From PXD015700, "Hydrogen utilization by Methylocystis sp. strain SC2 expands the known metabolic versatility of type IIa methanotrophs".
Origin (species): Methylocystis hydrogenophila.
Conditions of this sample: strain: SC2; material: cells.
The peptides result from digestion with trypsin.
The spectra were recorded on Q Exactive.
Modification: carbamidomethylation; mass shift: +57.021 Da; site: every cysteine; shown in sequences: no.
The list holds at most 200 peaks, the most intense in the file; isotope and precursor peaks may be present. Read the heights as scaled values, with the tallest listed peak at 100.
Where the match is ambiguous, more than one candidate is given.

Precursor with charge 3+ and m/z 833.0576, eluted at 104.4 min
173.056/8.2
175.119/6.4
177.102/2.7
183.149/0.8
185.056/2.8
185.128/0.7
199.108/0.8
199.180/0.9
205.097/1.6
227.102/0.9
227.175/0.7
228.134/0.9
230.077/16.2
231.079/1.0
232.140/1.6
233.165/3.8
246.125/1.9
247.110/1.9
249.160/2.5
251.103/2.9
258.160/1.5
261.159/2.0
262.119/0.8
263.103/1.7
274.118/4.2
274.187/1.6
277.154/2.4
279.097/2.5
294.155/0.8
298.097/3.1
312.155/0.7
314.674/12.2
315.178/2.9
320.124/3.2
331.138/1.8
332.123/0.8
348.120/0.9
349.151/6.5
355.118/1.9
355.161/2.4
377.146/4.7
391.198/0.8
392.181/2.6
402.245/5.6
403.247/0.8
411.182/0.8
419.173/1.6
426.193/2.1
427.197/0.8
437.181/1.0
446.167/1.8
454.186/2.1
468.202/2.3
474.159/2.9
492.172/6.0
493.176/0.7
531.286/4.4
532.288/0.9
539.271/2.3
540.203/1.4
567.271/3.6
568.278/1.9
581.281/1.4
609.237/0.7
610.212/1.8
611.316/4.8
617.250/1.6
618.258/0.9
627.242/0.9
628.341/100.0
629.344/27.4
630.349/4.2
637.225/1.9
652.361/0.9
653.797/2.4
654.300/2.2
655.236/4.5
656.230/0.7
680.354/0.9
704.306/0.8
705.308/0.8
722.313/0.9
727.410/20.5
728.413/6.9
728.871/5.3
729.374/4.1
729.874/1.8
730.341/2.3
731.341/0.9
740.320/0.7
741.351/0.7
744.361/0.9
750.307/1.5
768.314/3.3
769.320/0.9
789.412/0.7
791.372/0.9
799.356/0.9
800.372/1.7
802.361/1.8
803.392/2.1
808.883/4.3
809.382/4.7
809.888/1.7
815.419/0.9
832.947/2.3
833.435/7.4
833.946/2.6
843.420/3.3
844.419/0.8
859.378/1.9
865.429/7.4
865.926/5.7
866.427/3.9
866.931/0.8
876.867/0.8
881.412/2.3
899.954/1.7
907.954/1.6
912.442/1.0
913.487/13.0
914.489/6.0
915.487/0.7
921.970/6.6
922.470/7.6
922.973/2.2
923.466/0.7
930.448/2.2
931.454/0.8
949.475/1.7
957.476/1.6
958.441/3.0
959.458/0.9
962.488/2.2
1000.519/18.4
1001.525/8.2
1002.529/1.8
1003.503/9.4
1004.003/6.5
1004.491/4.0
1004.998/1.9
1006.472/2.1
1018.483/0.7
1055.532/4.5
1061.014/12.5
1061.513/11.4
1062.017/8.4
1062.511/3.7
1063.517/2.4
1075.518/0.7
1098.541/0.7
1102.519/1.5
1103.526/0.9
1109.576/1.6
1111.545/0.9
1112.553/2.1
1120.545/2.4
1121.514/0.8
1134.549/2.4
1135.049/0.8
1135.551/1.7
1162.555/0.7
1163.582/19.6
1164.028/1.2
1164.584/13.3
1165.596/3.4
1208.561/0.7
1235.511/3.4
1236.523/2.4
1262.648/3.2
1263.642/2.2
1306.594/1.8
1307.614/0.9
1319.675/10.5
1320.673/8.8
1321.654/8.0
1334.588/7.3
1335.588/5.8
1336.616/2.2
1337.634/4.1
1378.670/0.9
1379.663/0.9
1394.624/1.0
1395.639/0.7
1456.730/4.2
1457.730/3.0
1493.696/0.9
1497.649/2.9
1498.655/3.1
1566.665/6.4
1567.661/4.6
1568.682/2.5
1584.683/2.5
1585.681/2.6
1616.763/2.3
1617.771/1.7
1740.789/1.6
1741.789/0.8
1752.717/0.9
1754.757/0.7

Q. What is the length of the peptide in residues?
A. Peptide length = 21 residues.

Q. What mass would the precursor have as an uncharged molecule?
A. Take the m/z, subtract 1.00728, multiply what remains by 3, and you get 2496.151 Da.

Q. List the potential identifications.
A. DGGFDYIICHGVYSWVPEQVR
Match confidence: very strong

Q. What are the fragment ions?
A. 628.341 -> y(5); 629.344 -> y(5) isotope; 727.410 -> y(6); 1163.582 -> y(9); 1000.519 -> y(8); 230.077 -> b(3); 1164.584 -> y(9) isotope; 913.487 -> y(7); 1061.014 -> y(17)²⁺; 314.674 -> y(5)²⁺; 1061.513 -> y(17)²⁺ isotope; 1319.675 -> y(11); 1003.503 -> y(16)²⁺; 1320.673 -> y(11) isotope; 1062.017 -> y(17)²⁺ 2nd isotope; 173.056 -> b(2); 1001.525 -> y(8) isotope; 922.470 -> y(15)²⁺ isotope; 865.429 -> y(14)²⁺; 1334.588 -> b(12); 728.413 -> y(6) isotope; 921.970 -> y(15)²⁺; 349.151 -> a(4); 1004.003 -> y(16)²⁺ isotope; 1566.665 -> b(14)-H2O; 175.119 -> y(1); 914.489 -> y(7) isotope; 492.172 -> b(5); 1335.588 -> b(12) isotope; 865.926 -> y(14)²⁺ isotope; 402.245 -> y(3); 728.871 -> y(12)²⁺; 611.316 -> y(5)-NH3; 809.382 -> y(13)²⁺ isotope; 377.146 -> b(4); 1567.661 -> b(14)-H2O isotope; 655.236 -> b(6); 531.286 -> y(4); 808.883 -> y(13)²⁺; 630.349 -> y(5) 2nd isotope; 1456.730 -> y(12); 274.118 -> int. SW; 729.374 -> y(12)²⁺ isotope; 866.427 -> y(14)²⁺ 2nd isotope; 1062.511 -> y(17)²⁺ 3rd isotope; 1165.596 -> y(9) 2nd isotope; 1235.511 -> b(11); 768.314 -> b(7); 320.124 -> int. GFD; 1262.648 -> y(10); 298.097 -> int. CH; 1498.655 -> b(13) isotope; 1457.730 -> y(12) isotope; 251.103 -> int. YS; 315.178 -> y(5)²⁺ isotope; 1497.649 -> b(13); 474.159 -> b(5)-H2O; 177.102 -> int. GF-CO; 392.181 -> int. DYI; 1585.681 -> b(14) isotope; 249.160 -> int. YI-CO; 1584.683 -> b(14); 279.097 -> int. DY; 355.161 -> int. PEQ; 1134.549 -> y(18)²⁺; 277.154 -> int. YI; 1236.523 -> b(11) isotope; 468.202 -> int. ICHG; 1616.763 -> y(13); 1263.642 -> y(10) isotope; 922.973 -> y(15)²⁺ 2nd isotope; 454.186 -> int. CHGV; 355.118 -> int. CHG; 637.225 -> b(6)-H2O; 246.125 -> int. SW-CO; 1002.529 -> y(8) 2nd isotope; 1306.594 -> a(12); 729.874 -> y(12)²⁺ 2nd isotope; 1135.551 -> y(18)²⁺ 2nd isotope; 800.372 -> y(13)-NH3²⁺; 809.888 -> y(13)²⁺ 2nd isotope; 263.103 -> int. FD; 1617.771 -> y(13) isotope; 274.187 -> y(2); 419.173 -> int. YSW-H2O; 205.097 -> int. GF; 750.307 -> b(7)-H2O; 437.181 -> int. YSW; 231.079 -> b(3) isotope; 199.180 -> int. II-CO; 769.320 -> b(7) isotope; 228.134 -> int. QV; 532.288 -> y(4) isotope; 227.102 -> int. PE; 627.242 -> a(6); 262.119 -> int. GGF; 403.247 -> y(3) isotope; 294.155 -> int. HGV; 1135.049 -> y(18)²⁺ isotope; 411.182 -> int. ICH; 199.108 -> int. PE-CO; 866.931 -> y(14)²⁺ 3rd isotope; 493.176 -> b(5) isotope; 740.320 -> b(13)-H2O²⁺; 915.487 -> y(7) 2nd isotope; 227.175 -> int. II; 923.466 -> y(15)²⁺ 3rd isotope

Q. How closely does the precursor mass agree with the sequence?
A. Compared with the calculated m/z (833.0584), the error amounts to -0.9 ppm.

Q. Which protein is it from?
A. Methyltransferase domain-containing protein (F7D13_12940, A0ABX6EJA5, Methylocystis rosea), residues 119 to 139 (not unique: other genes encoding it, 1).

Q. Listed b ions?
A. b2, b3, b4, b5, b6, b7, b11, b12, b13 and b14.